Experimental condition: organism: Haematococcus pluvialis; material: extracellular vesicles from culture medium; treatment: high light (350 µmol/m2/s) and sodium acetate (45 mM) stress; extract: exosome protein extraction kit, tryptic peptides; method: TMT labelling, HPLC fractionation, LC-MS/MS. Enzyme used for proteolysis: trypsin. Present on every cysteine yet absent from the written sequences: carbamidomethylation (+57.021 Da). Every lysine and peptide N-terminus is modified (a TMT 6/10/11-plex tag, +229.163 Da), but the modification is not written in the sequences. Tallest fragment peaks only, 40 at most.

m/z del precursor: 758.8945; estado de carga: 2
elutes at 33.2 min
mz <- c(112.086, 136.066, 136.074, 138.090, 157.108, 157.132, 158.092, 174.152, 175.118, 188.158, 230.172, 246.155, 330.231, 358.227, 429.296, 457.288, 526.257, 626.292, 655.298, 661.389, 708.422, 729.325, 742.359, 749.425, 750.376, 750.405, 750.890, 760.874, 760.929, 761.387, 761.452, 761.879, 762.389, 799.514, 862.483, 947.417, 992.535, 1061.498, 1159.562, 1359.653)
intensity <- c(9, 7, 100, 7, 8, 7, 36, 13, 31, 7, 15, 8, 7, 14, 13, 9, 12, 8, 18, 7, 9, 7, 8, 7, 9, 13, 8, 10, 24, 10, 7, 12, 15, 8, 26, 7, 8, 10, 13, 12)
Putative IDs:
#1 QVLYEEYTSR, firm, 99%
Molecular formula: C65[13C]4H106N15[15N]O22
Precursor mass error: -1.8 ppm
Intensity explained: 56%
Observed mass: 1515.774 Da
Assigned peaks: Imm-R-NH3 (112.086), Imm-Y (136.074), y1-H2O+ (157.108), y1-NH3+ (158.092), y1+ (175.118), a1+ (330.231), b1+ (358.227), a2+ (429.296), b2+ (457.288), y4+ (526.257), y5+ (655.298), prec-NH3++ (750.376), b5+ (862.483), y7+ (947.417), y9+ (1159.562)